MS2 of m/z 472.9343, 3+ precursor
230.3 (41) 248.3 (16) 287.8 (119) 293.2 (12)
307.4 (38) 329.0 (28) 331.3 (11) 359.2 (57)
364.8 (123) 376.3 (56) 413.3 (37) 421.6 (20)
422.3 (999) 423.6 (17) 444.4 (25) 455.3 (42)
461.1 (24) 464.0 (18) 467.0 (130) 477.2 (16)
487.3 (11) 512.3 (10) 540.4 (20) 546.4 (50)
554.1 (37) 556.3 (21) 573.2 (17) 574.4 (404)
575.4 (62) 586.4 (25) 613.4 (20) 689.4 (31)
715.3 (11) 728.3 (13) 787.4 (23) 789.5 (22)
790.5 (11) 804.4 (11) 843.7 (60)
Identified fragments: y1 +K[TMT6plex] at 376.3; y3 +PT at 574.4; y3^2 at 287.8; y4 +D at 689.4; y5 +D at 804.4; b1 +[TMT6plex]-V at 329.0; b3^2 +FH at 307.4; b4^2 +D at 364.8; b5^2 +D at 422.3; y1-17 at 359.2; y3-18 at 556.3; y5-17 at 787.4; b5-18^2 at 413.3; parent-18^3 at 467.0; y3 iso1 at 575.4
Proposed sequence: [TMT6plex]-VFHDDPTK[TMT6plex]
Assignment confidence: 0.99
Close rivals: none
Modified residues: a TMT 6/10/11-plex tag on the N-terminus and a TMT 6/10/11-plex tag on K8
Theoretical neutral mass: 1415.7815 Da
Precursor error: -0.3 ppm
Bonds covered: 5 of 7
Source protein: fructose-bisphosphate aldolase (FBA, A0SNW9)
Position in protein: 267-274
Measured neutral mass: 1415.781 Da
Residues the ladder does not order: F2-H3, P6-T7

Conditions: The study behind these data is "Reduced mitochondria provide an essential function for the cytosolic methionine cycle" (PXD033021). The sample is from Paratrimastix pyriformis. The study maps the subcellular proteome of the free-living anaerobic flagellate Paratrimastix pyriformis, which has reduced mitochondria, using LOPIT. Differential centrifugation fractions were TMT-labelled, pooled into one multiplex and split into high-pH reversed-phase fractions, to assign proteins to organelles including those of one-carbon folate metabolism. Sample details: material: cells; tmt channels: differential centrifugation subcellular fractions (LOPIT). The protease here was trypsin. Instrument: Orbitrap Fusion (fragmentation by CID). Fragment tolerance: 0.5 m/z.